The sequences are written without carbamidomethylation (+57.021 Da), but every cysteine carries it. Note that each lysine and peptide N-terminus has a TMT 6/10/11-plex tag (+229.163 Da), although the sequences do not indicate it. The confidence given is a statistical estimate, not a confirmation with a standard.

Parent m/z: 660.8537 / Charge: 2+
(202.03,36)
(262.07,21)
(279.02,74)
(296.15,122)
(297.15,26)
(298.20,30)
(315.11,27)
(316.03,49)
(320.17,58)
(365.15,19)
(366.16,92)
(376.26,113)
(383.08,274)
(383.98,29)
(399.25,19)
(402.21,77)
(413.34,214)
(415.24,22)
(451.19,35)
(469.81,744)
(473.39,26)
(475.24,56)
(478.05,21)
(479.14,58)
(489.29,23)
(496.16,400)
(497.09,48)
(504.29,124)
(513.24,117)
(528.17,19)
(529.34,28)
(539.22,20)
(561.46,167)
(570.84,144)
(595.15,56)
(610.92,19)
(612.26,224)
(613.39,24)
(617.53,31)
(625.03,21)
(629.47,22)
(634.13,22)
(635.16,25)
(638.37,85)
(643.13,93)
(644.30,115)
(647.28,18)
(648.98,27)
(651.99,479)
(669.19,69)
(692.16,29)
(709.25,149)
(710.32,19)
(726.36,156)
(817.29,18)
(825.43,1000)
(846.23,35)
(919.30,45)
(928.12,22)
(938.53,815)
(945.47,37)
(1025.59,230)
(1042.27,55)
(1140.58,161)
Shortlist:
- GDPLGGVISNY: firm
Modifications: only the fixed ones
Calculated monoisotopic mass: 1319.6924 Da
Explained intensity: 59%
Bond coverage: 7 of 10
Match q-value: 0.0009
Protein's organism: Homo sapiens
Cleavage: one end was not made by the enzyme
Residues whose order the peaks leave open: G1-D2, P3-L4, N10-Y11
Matched peaks: y2-17 (279.02) | y2 (296.15) | y3-17 (366.16) | y3 (383.08) | y3 iso1 (383.98) | b2 (402.21) | y4-17 (479.14) | y4 (496.16) | y4 iso1 (497.09) | b4 (612.26) | b4 iso1 (613.39) | y6-17 (635.16) | prec-18(2+) (651.99) | b5 (669.19) | y7 (709.25) | y7 iso1 (710.32) | b6 (726.36) | b7 (825.43) | b8 (938.53) | b9 (1025.59)

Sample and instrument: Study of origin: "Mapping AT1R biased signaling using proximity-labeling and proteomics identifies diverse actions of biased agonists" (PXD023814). The sample material stems from Homo sapiens. The sample: material: cells (streptavidin-enriched proximity-labeled proteins); genotype: doxycycline-inducible AT1R-APEX overexpression; extract: biotin-streptavidin enrichment; method: TMT multiplexed labeling, Orbitrap. The digest was prepared with trypsin. Fragmentation = CID. Fragments were measured at unit resolution, so match them within 0.5 m/z.